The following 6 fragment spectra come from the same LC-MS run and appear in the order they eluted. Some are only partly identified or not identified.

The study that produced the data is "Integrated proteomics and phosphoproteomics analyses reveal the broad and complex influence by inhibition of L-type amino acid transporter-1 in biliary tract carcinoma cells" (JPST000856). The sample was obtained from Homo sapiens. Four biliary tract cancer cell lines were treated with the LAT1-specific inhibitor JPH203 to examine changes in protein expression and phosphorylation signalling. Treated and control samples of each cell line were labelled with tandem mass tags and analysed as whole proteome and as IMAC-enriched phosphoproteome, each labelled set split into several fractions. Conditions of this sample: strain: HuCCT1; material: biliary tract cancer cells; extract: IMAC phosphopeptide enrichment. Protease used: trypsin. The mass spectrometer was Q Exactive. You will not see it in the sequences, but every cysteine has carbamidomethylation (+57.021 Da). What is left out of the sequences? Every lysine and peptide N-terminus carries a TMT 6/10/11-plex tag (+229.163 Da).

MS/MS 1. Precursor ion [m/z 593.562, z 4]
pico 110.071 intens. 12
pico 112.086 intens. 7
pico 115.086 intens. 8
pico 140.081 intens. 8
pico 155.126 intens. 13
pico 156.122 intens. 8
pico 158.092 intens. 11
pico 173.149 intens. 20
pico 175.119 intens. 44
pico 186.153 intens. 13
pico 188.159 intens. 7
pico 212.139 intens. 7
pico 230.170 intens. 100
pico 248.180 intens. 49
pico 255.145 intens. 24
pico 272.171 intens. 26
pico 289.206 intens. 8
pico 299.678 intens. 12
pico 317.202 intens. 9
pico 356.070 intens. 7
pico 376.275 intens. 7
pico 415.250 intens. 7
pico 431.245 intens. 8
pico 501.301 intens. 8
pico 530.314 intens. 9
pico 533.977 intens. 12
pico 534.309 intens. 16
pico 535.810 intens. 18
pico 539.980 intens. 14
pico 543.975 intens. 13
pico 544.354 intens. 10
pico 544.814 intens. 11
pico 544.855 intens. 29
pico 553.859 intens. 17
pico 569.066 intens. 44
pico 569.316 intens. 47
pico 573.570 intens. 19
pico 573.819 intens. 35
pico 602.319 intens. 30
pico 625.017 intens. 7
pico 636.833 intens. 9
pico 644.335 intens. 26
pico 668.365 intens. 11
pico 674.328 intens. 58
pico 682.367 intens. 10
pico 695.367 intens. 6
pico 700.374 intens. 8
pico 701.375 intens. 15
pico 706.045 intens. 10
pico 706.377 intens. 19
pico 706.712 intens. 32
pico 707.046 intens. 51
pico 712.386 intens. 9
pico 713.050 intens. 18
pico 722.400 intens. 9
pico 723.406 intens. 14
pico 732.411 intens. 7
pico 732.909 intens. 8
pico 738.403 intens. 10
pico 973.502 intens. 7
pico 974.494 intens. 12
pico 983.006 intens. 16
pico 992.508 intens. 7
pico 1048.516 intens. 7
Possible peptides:
1) SNQN(+0.98)GKDS(+79.97)KPSSTPR (prob. 85%)
Chemical formula: C87[13C]12H167N25[15N]3O36P; Theoretical neutral mass: 2370.2149 Da
Annotated peaks: 112.09 is immonium R-NH3, 158.09 is y1-NH3, 175.12 is y1, 230.17 is whole tag, 255.15 is y2-NH3, 272.17 is y2, 289.21 is a1, 317.20 is b1, 431.25 is b2, 501.30 is y7++, 530.31 is internal-N(+0.98)GK, 569.07 is precursor-H3PO4++++, 569.32 is precursor-H3PO4++++ isotope, 602.32 is b7++, 636.83 is b8-H3PO4++, 644.34 is y6, 674.33 is b4

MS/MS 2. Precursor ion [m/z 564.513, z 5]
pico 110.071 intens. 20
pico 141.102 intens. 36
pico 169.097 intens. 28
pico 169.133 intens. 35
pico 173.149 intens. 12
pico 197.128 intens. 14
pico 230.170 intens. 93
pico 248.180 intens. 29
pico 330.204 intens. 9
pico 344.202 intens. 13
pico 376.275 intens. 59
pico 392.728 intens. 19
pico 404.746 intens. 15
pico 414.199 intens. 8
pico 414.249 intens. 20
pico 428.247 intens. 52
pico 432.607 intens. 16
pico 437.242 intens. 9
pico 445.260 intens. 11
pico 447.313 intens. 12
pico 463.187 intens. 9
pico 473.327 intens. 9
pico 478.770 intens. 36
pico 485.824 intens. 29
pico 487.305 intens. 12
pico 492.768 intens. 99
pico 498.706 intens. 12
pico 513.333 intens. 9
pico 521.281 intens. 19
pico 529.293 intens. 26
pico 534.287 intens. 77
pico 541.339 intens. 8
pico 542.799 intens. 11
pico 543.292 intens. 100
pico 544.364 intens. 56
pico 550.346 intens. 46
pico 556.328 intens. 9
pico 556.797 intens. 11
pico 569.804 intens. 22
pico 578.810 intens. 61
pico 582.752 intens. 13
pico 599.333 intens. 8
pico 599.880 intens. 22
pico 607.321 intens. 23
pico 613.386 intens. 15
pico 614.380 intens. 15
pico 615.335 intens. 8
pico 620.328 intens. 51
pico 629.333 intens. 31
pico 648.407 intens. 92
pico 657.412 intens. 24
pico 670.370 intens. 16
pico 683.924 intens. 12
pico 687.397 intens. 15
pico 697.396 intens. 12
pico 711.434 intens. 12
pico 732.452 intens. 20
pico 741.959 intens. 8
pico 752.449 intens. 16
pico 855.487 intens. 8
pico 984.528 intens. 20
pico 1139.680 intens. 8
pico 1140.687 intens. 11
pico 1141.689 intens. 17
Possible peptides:
1) M(+15.99)SETAPAETATPAPVEKSPAK isolated at M+2 (prob. 50%)
Annotated peaks: 230.17 is whole tag, 376.28 is y1, 447.31 is y2, 485.82 is y5-H2O++, 544.36 is y3, 550.35 is y6-H2O++, 599.88 is y7-H2O++, 613.39 is y4-H2O, 614.38 is y4-NH3, 648.41 is y8-H2O++, 657.41 is y8++, 683.92 is y9-H2O++, 732.45 is y10-H2O++

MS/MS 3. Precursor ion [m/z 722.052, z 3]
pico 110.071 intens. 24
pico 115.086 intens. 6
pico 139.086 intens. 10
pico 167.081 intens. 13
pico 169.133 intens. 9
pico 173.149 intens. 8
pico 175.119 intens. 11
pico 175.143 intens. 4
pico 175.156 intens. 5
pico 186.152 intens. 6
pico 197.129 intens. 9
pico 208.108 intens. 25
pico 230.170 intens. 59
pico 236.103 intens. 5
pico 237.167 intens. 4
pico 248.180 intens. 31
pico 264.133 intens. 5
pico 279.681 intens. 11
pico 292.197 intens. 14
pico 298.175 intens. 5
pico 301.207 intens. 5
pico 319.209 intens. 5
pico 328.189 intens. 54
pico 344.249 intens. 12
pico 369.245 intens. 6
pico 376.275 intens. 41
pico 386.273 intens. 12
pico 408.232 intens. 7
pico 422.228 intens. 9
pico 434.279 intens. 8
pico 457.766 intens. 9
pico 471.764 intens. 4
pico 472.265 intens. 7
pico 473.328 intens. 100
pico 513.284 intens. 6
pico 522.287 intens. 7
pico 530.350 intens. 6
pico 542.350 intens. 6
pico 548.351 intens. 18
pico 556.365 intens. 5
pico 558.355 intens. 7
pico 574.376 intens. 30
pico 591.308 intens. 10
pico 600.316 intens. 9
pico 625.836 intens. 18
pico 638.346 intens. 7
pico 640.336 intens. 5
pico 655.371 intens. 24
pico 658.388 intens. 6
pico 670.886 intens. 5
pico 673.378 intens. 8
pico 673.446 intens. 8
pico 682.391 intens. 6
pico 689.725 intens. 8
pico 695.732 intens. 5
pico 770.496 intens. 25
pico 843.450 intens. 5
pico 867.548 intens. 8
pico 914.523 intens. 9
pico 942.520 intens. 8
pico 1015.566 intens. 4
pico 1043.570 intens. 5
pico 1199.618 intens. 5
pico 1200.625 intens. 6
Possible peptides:
1) RPGN(+0.98)S(+79.97)TVTSSPPVTPK (prob. 90%)
Chemical formula: C85[13C]8H157N22[15N]2O32P; Theoretical neutral mass: 2163.1342 Da
Annotated peaks: 169.13 is internal-PV-CO, 197.13 is internal-PV, 230.17 is whole tag, 237.17 is y2++, 298.18 is internal-PVT, 328.19 is b4++, 376.28 is y1, 386.27 is b1, 434.28 is y6++, 473.33 is y2, 513.28 is b8-H3PO4++, 556.37 is y3-H2O, 574.38 is y3, 600.32 is b10-H3PO4++, 638.35 is b4-NH3, 655.37 is b4, 673.45 is y4, 770.50 is y5, 867.55 is y6, 1199.62 is b10-H3PO4, 1200.63 is b10-H3PO4 isotope

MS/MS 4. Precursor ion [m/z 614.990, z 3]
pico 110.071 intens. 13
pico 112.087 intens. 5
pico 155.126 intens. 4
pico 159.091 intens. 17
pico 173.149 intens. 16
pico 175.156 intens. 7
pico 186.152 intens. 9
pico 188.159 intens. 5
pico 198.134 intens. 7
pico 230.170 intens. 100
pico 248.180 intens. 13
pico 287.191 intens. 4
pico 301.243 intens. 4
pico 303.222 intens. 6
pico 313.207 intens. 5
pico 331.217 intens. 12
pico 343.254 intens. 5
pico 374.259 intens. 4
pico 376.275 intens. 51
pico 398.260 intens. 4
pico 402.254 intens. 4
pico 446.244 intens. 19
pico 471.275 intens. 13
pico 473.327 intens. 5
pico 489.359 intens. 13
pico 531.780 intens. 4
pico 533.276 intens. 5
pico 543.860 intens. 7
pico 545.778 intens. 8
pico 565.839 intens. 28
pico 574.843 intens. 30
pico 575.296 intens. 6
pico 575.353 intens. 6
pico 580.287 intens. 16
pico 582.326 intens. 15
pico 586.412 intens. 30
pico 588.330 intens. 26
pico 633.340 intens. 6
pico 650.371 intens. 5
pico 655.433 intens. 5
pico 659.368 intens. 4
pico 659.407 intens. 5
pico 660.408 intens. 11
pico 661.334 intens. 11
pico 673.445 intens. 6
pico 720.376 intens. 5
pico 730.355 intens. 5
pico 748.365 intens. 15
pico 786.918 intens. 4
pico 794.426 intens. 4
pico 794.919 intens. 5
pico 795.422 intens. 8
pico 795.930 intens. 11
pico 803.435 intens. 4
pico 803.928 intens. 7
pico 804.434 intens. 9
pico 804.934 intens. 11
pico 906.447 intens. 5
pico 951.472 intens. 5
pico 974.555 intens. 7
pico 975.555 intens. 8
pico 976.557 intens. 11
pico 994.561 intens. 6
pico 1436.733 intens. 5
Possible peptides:
1) TDSQSWRS(+79.97)PLK (prob. 98%)
Chemical formula: C72[13C]8H130N19[15N]2O26P; Theoretical neutral mass: 1841.9443 Da
Annotated peaks: 112.09 is immonium R-NH3, 159.09 is immonium W, 230.17 is whole tag, 303.22 is a1, 331.22 is b1, 376.28 is y1, 446.24 is b2, 489.36 is y2, 533.28 is b3, 545.78 is b7++, 580.29 is b8-H3PO4++, 582.33 is precursor-H3PO4+++, 586.41 is y3, 633.34 is a4, 650.37 is y9-H3PO4++, 655.43 is y4-H3PO4, 661.33 is b4, 720.38 is a5, 730.36 is b5-H2O, 748.37 is b5

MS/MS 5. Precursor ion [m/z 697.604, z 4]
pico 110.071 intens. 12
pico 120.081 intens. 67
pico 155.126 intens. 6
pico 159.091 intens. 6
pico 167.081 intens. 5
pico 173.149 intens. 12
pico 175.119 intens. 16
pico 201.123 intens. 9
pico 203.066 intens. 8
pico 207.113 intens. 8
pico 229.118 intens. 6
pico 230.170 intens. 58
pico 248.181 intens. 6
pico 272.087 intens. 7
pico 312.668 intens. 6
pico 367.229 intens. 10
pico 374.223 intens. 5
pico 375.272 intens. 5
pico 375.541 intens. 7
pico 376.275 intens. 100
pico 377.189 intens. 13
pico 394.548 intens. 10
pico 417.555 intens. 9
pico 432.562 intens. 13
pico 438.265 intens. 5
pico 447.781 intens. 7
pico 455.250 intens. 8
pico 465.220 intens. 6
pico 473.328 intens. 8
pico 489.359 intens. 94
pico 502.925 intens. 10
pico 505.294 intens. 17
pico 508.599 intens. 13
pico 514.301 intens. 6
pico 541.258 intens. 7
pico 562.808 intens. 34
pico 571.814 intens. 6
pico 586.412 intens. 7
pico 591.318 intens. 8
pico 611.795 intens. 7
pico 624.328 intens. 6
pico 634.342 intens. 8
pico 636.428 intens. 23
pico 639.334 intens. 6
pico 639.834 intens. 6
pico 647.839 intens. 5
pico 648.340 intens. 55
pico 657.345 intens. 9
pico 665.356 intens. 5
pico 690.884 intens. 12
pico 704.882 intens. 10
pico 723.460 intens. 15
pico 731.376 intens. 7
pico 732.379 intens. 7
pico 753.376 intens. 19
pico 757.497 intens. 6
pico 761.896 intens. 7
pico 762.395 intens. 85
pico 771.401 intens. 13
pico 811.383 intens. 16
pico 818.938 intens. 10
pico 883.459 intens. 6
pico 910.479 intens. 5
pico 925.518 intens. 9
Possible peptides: unidentified

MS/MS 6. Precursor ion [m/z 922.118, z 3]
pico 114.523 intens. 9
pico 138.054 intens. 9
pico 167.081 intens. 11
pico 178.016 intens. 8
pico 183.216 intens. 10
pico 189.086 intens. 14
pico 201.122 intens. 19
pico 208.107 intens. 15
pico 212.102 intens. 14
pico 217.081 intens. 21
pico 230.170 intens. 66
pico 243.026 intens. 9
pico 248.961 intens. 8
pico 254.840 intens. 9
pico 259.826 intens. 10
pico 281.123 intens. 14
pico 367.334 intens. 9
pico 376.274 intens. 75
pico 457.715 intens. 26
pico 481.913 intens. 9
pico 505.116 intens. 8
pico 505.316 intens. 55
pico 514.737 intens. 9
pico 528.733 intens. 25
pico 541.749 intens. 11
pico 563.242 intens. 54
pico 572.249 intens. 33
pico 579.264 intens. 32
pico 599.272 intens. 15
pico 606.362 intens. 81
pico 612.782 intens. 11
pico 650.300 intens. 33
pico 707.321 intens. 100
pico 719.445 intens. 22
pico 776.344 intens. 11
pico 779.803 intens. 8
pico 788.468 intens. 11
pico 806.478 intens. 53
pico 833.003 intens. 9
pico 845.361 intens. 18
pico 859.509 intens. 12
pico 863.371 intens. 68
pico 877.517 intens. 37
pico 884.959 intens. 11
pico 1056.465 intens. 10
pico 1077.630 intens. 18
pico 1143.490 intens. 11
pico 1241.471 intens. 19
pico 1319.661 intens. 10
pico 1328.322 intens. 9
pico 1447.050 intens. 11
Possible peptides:
1) CSTAGSS(+79.97)PNSVSELSLASLTEK isolated at M+1 (prob. 55%)
2) CSTAGSSPNS(+79.97)VSELSLASLTEK isolated at M+1 (prob. 10%)
3) CSTAGS(+79.97)SPNSVSELSLASLTEK isolated at M+1 (prob. 5%)
Positional isomers that this scan does not fully resolve.
Annotated peaks (first sequence): 230.17 is whole tag, 376.27 is y1, 505.32 is y2, 606.36 is y3, 719.45 is y4, 788.47 is y5-H2O, 806.48 is y5, 859.51 is y6-H2O, 877.52 is y6, 1077.63 is y8, 1241.47 is b10-NH3